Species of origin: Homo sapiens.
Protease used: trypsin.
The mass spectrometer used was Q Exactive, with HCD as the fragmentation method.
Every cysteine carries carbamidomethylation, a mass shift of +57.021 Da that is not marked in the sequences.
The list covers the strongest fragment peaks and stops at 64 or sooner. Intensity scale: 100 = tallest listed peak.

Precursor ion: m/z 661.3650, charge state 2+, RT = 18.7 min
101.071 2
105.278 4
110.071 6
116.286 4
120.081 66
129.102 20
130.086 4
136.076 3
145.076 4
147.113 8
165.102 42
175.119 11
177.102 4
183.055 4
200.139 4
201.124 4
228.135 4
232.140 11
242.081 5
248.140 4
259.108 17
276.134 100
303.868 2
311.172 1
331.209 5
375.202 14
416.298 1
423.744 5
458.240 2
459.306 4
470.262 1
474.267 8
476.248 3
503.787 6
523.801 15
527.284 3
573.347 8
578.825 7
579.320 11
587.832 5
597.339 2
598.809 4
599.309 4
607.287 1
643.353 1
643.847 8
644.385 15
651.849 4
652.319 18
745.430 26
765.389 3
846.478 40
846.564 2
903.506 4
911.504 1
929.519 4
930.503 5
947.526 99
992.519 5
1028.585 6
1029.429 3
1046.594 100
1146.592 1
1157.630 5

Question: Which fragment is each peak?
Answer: 175.12 is y1 +R; 232.14 is y2 +G; 331.21 is y3 +V; 459.31 is y4 +K; 573.35 is y5 +N; 644.39 is y6 +A; 745.43 is y7 +T; 846.48 is y8 +T; 423.74 is y8++; 947.53 is y9 +T; 474.27 is y9++; 1046.59 is y10 +V; 523.80 is y10++; 587.83 is y11++ +Q; 276.13 is b2 +FQ; 375.20 is b3 +V; 476.25 is b4 +T; 929.52 is y9-H2O; 930.50 is y9-NH3; 1028.59 is y10-H2O; 1157.63 is y11-NH3; 578.83 is y11-H2O++; 579.32 is y11-NH3++; 259.11 is b2-NH3; 458.24 is b4-H2O; 248.14 is a2; 200.14 is int. QV-CO; 201.12 is int. VT; 228.14 is int. QV; 101.07 is immonium Q; 120.08 is immonium F

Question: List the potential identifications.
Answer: {"FQVTTTANKVGR": "near certain"}

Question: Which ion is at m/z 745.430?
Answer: m/z 745.430 is labelled y7, which refers to the last 7 residues (TANKVGR), charge 1+.

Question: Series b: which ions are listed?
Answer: b2, b3 and b4.